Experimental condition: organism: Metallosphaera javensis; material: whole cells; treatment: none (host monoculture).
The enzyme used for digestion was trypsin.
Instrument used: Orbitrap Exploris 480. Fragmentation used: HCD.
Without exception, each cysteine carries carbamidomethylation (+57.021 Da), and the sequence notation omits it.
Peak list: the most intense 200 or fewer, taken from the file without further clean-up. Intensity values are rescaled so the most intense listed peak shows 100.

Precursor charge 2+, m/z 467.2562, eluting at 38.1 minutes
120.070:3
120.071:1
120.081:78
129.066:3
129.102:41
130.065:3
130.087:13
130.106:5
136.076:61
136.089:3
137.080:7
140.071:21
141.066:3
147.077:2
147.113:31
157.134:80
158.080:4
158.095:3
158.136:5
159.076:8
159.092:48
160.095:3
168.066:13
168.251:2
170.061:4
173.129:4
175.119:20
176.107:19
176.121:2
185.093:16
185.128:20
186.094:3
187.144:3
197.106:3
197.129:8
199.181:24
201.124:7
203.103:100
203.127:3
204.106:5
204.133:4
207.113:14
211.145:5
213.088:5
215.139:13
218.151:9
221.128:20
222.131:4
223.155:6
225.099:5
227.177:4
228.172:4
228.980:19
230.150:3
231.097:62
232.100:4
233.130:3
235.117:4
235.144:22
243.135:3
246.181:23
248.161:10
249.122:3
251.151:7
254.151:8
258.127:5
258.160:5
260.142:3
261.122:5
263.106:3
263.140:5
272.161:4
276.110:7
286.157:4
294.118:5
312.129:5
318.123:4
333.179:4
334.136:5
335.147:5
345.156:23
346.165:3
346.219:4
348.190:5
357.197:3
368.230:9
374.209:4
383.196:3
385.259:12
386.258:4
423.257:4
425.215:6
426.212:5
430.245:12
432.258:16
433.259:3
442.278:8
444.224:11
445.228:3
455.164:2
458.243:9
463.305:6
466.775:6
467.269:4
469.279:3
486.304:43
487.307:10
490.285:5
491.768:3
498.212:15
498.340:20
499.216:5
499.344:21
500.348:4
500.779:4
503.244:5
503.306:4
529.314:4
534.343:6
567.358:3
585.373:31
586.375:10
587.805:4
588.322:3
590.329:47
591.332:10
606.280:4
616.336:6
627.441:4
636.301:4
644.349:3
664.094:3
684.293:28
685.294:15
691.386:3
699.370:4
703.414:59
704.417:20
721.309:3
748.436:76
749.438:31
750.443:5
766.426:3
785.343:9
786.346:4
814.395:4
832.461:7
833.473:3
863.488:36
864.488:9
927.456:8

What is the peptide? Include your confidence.
TEISAWVK (confidence 0.99)

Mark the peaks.
y1 at 147.113 | y2 at 246.181 | y3 at 432.258 | y5 at 590.329 | y6 at 703.414 | y7 at 832.461 | b2 at 231.097 | y1-H2O at 129.102 | y1-NH3 at 130.087 | y2-H2O at 228.172 | b2-H2O at 213.088 | a2 at 203.103 | ISA-H2O internal at 254.151 | ISA internal at 272.161 | SAW internal at 345.156 | SAWV internal at 444.224 | ISAW internal at 458.243 | immonium W at 159.092 | y1-H2O iso1 at 130.106 | immonium W iso1 at 160.095 | a2 iso1 at 204.106 | b2 iso1 at 232.100 | y3 iso1 at 433.259 | SAWV internal iso1 at 445.228 | y5 iso1 at 591.332 | y6 iso1 at 704.417
Probably mixed in: AIYVTPLR (2+, m/z 466.78): y1 at 175.119 | b2 at 185.128 | b3 at 348.190 | y3 at 385.259 | y4 at 486.304 | y5 at 585.373 | y6 at 748.436